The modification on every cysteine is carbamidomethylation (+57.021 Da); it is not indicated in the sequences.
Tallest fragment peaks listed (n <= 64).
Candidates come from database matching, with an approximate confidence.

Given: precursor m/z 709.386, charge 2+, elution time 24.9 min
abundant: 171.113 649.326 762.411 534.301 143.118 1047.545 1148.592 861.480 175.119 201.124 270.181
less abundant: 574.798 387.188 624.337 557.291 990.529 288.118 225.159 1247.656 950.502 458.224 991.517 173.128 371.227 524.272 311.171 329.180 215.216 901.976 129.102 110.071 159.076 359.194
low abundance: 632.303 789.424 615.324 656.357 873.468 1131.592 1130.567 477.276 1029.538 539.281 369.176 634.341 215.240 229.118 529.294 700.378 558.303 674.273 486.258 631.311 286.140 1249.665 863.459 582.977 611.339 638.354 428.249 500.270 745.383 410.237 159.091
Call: AVVTGEVLN(+0.98)GSSKR
Reliability: secure, 99%
Formula: C59H104N18O22
Monoisotopic mass: 1416.7573 Da
Backbone bonds with an ion: 10 of 13
Protein: Uncharacterized protein (FRAAL1649, Q0RQ72)
Protein positions: 32-45
Taxon: Frankia alni
Neutral mass: 1416.757 Da
Peak labels: 171.113 b2 | 649.326 y6 | 762.411 y7 | 534.301 y5 | 143.118 a2 | 1047.545 y10 | 1148.592 y11 | 861.480 y8 | 175.119 y1 | 201.124 internal-VT | 270.181 b3 | 574.798 y11^2 | 387.188 internal-VTGE | 624.337 y12^2 | 557.291 b6 | 990.529 y9 | 288.118 internal-TGE | 1247.656 y12 | 173.128 internal-VT-CO | 371.227 b4 | 524.272 y10^2 | 159.076 internal-TG | 632.303 y6-NH3 | 615.324 y12-H2O^2 | 656.357 b7 | 1130.567 y11-H2O | 477.276 y4 | 1029.538 y10-H2O | 539.281 b6-H2O | 229.118 internal-EV | 529.294 a6 | 700.378 prec-H2O^2 | 631.311 y6-H2O | 286.140 internal-GEV | 638.354 b7-H2O | 428.249 b5 | 745.383 y7-NH3 | 410.237 b5-H2O

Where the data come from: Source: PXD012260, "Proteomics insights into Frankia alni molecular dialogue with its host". Species: Frankia alni ACN14a. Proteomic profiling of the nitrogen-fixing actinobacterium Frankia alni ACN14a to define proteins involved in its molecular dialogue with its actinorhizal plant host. Conditions of this sample: strain: ACN14a. Proteins were digested with trypsin. The mass spectrometer was Q Exactive.